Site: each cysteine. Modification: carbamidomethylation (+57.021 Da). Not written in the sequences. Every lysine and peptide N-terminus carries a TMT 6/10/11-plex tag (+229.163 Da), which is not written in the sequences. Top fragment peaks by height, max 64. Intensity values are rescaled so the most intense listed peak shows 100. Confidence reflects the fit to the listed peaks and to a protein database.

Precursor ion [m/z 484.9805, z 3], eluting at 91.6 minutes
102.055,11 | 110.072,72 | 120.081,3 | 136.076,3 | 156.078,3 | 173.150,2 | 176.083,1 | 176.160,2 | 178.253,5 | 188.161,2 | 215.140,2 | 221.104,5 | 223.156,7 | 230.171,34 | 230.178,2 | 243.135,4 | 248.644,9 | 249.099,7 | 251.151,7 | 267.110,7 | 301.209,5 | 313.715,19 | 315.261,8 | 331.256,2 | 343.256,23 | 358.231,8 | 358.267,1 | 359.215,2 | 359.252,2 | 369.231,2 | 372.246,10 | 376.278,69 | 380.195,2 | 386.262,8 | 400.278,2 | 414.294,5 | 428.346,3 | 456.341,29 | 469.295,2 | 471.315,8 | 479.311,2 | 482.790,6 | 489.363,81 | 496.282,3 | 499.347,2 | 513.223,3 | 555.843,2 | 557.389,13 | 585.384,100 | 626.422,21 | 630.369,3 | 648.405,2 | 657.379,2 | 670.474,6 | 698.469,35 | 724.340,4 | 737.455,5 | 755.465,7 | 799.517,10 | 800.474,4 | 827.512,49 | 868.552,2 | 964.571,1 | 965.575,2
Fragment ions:
m/z 102.055: immonium E
m/z 110.072: immonium H
m/z 215.140: internal LE-CO
m/z 223.156: internal HL-CO
m/z 230.171: cleaved tag
m/z 243.135: internal LE
m/z 251.151: internal HL
m/z 267.110: internal Q(+0.98)H
m/z 313.715: y3²⁺
m/z 315.261: a1
m/z 343.256: b1
m/z 358.267: y1-H2O
m/z 359.252: y1-NH3
m/z 376.278: y1
m/z 380.195: internal IQ(+0.98)H
m/z 428.346: a2
m/z 456.341: b2
m/z 482.790: b6²⁺
m/z 489.363: y2
m/z 555.843: y7²⁺
m/z 557.389: a3
m/z 585.384: b3
m/z 626.422: y3
m/z 670.474: a4
m/z 698.469: b4
m/z 737.455: y4-H2O
m/z 755.465: y4
m/z 799.517: a5
m/z 827.512: b5
m/z 868.552: y5
m/z 964.571: b6
m/z 965.575: b6+i
Candidates, best first:
1. LLEIQ(+0.98)HLK (prob. 0.99)
Modifications: deamidation on Q5; Chemical formula: C62[13C]8H119N13[15N]2O17; Error: +5.4 ppm; Protein: Oligopeptide/dipeptide ABC transporter, ATPase subunit (Dhaf_3017, B8FZX9); Protein positions: 7-14

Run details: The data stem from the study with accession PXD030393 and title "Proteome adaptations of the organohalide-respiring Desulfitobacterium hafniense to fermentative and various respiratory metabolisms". Sample from Desulfitobacterium hafniense DCB-2. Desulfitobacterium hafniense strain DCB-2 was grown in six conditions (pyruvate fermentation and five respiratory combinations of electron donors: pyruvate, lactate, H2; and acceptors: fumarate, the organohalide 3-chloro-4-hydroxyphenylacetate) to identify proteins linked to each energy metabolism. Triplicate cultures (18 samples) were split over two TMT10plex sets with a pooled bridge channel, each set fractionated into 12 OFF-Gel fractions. Sample details: strain: DCB-2; material: cells; extract: OFF-Gel peptide fraction; fraction: 05. The protease used was trypsin. The mass spectrometer used was Orbitrap Fusion Lumos, with HCD as the fragmentation method.